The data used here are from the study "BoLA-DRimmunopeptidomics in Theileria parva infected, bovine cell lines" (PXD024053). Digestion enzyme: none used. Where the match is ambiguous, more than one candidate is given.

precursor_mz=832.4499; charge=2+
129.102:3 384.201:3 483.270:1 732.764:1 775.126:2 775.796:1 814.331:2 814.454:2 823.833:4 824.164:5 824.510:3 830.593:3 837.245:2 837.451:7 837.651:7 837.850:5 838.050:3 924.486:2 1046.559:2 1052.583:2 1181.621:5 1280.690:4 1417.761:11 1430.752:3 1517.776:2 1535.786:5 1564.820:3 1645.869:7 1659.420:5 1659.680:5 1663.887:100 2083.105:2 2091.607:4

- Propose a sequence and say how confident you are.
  {"VFHVEKNGRYSISK": "99%"}

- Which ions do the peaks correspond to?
  129.102 is y1-18; 384.201 is b3; 483.270 is b4; 924.486 is y8; 1052.583 is y9; 1181.621 is y10; 1280.690 is y11; 1417.761 is y12; 1430.752 is b12; 1517.776 is b13; 1564.820 is y13; 1663.887 is precursor

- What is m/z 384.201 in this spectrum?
  The identity of the m/z 384.201 peak is b3: the first 3 residues (VFH), charge 1+.

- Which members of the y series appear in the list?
  y8, y9, y10, y11, y12 and y13.